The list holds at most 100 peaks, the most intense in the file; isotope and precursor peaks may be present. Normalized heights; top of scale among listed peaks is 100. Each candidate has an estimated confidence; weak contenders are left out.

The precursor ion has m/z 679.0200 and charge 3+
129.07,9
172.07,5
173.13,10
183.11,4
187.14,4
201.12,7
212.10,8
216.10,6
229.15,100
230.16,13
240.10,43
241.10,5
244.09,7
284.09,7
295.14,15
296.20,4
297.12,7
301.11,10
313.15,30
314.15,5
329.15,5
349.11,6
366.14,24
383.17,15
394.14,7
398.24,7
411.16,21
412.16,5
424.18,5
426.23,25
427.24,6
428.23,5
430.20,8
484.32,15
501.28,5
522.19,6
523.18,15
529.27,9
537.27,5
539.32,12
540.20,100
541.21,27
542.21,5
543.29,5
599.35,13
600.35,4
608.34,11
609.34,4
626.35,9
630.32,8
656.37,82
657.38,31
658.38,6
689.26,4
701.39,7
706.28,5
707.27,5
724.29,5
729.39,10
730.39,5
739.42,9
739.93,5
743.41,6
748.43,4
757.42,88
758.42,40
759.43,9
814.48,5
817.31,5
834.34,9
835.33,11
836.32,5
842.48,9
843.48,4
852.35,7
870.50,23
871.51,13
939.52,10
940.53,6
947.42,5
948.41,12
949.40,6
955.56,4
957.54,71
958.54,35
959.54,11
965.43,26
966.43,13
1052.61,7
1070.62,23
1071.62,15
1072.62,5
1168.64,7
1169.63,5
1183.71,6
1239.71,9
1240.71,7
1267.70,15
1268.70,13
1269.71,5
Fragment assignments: y2 = 229.15, y4 = 484.32, y5 = 599.35, y6 = 656.37, y7 = 757.42, y8 = 870.50, y9 = 957.54, y10 = 1070.62, y11 = 1183.71, y14++ = 748.43, b2 = 240.10, b3 = 297.12, b4 = 411.16, b5 = 540.20, b7 = 724.29, b8 = 852.35, b9 = 965.43, y9-H2O = 939.52, y10-H2O = 1052.61, b4-NH3 = 394.14, b5-H2O = 522.19, b5-NH3 = 523.18, b7-H2O = 706.28, b8-H2O = 834.34, b8-NH3 = 835.33, b9-H2O = 947.42, b9-NH3 = 948.41, a2 = 212.10, a4 = 383.17, int GN = 172.07, int LS-CO = 173.13, int LS-H2O = 183.11, int LS = 201.12, int SQ = 216.10, int NE = 244.09, int PSQ-H2O = 295.14, int GNE = 301.11, int PSQ = 313.15, int PSQI = 426.23, int GDRV = 428.23, int TGDR = 430.20, int PSQIL = 539.32, int PSQILS = 626.35, y2 M+1 = 230.16, b2 M+1 = 241.10, int PSQ M+1 = 314.15, b4 M+1 = 412.16, int PSQI M+1 = 427.24, b5 M+1 = 541.21, b5 M+2 = 542.21, y5 M+1 = 600.35, y6 M+1 = 657.38, y6 M+2 = 658.38, y7 M+1 = 758.42, y7 M+2 = 759.43, b8-NH3 M+1 = 836.32, y8 M+1 = 871.51, y9-H2O M+1 = 940.53, y9 M+1 = 958.54, y9 M+2 = 959.54, b9 M+1 = 966.43, y10 M+1 = 1071.62, y10 M+2 = 1072.62
Sequence: (pyro)-QQGNEPSQILSLTGDRVPL
Estimated confidence: high, 99%
Other possibilities: none close
Error: -0.0 ppm | Share of listed intensity explained: 81% | Observed mass: 2034.038 Da | Residues whose order the peaks leave open: Q1-Q2, P6-S7, R16-V17, P18-L19

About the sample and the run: Derived from Homo sapiens. The fragmentation method was HCD.